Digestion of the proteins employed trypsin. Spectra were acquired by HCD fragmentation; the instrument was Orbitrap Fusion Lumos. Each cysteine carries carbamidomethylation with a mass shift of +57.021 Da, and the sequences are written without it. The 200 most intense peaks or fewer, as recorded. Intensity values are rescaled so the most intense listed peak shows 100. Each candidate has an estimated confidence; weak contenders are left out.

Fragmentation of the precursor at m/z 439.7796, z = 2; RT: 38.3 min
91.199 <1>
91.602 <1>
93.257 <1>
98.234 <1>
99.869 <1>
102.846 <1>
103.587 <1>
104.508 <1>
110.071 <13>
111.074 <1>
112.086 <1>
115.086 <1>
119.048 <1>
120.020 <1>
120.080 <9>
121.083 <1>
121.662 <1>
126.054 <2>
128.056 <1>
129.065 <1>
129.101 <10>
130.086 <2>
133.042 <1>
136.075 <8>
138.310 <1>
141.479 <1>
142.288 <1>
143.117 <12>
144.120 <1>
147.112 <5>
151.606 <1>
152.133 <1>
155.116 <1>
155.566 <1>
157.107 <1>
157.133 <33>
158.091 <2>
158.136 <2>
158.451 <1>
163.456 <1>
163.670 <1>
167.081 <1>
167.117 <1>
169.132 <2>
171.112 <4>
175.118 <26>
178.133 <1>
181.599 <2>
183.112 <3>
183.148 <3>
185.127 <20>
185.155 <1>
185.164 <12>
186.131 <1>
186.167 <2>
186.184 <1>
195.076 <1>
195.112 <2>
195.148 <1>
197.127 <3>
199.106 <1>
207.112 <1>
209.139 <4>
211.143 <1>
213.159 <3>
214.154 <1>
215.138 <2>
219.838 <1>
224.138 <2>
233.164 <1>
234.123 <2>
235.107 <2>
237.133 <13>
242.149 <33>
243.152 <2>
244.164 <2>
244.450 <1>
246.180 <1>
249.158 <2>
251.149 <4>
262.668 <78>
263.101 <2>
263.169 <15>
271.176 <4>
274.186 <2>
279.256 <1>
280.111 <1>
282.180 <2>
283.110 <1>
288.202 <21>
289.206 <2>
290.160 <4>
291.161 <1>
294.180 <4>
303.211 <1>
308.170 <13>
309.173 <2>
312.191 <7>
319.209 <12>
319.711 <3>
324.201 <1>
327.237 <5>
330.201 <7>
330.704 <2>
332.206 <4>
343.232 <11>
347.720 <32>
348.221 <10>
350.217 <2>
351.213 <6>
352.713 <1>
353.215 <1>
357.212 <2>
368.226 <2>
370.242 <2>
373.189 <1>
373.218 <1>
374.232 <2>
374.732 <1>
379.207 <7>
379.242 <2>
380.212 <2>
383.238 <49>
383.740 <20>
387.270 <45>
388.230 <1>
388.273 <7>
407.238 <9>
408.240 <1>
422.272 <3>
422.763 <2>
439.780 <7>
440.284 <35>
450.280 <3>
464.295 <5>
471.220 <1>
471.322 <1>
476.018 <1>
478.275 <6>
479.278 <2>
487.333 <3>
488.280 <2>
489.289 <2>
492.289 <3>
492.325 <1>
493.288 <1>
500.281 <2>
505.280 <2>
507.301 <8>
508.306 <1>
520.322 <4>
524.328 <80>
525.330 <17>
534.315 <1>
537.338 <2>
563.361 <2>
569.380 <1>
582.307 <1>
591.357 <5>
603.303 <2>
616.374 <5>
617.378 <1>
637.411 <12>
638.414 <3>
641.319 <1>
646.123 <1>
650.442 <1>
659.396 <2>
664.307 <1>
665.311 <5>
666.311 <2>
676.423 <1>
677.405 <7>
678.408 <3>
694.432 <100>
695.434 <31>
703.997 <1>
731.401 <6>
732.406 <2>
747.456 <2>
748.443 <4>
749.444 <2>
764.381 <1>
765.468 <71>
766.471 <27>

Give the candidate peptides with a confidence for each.
LAGLHVLR 99%

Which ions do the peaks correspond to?
175.12: y1
288.20: y2
387.27: y3
524.33: y4
262.67: y4^2
637.41: y5
319.21: y5^2
694.43: y6
347.72: y6^2
765.47: y7
383.24: y7^2
185.13: b2
242.15: b3
492.29: b5
591.36: b6
157.11: y1-18
158.09: y1-17
271.18: y2-17
370.24: y3-17
507.30: y4-17
677.41: y6-17
748.44: y7-17
167.12: b2-18
224.14: b3-18
157.13: a2
214.15: a3
464.30: a5
563.36: a6
439.78: prec^2
129.07: internal AG
143.12: internal GL-28
171.11: internal GL
185.16: internal VL-28
209.14: internal HV-28
213.16: internal VL
237.13: internal HV
251.15: internal LH
308.17: internal GLH
350.22: internal LHV
379.21: internal AGLH
407.24: internal GLHV
110.07: Imm-H
112.09: Imm-R-17
111.07: Imm-H+i
144.12: internal GL-28+i
158.14: a2+i
186.13: b2+i
186.17: internal VL-28+i
243.15: b3+i
263.17: y4^2+i
289.21: y2+i
309.17: internal GLH+i
319.71: y5^2+i
348.22: y6^2+i
380.21: internal AGLH+i
383.74: y7^2+i
388.27: y3+i
408.24: internal GLHV+i
493.29: b5+i
508.31: y4-17+i
525.33: y4+i
638.41: y5+i
678.41: y6-17+i
695.43: y6+i
749.44: y7-17+i
766.47: y7+i

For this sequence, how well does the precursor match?
The calculated value is m/z 439.7822, and the resulting error is -5.8 ppm.

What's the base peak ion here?
m/z: 694.432 | Ion: y6 | Description: the last 6 residues (GLHVLR), charge 1+